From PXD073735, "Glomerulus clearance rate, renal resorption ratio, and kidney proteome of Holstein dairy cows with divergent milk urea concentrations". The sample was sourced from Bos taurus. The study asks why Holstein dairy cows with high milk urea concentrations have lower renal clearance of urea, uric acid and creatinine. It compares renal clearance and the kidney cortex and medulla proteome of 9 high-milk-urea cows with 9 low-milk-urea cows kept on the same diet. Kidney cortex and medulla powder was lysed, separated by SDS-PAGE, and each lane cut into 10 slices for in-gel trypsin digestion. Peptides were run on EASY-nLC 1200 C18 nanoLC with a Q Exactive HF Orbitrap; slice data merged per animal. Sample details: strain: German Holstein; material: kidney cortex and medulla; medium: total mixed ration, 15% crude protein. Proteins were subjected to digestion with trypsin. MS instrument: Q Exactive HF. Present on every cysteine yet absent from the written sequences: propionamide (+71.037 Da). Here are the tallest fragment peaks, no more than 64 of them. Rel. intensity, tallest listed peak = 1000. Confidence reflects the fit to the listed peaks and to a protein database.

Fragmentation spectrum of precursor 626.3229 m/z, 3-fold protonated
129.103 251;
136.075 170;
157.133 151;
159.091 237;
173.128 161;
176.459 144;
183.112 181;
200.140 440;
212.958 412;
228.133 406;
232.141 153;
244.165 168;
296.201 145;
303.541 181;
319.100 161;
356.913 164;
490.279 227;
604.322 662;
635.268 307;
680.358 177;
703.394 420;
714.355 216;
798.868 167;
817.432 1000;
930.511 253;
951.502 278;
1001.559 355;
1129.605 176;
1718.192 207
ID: NLEDYLQALNVNMALR - firm, 99%
Modifications: none
Explained intensity: 55%
Bonds covered: 9 of 15
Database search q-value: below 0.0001
Protein match: Retinol-binding protein 5 (RBP5, P82708)
Location: 16-31
Measured neutral mass: 1875.947 Da
Ions assigned: 490.279 (y4+), 604.322 (y5+), 703.394 (y6+), 817.432 (y7+), 930.511 (y8+), 1001.559 (y9+), 1129.605 (y10+), 228.133 (b2+), 635.268 (b5+), 200.140 (a2+), 136.075 (Imm-Y)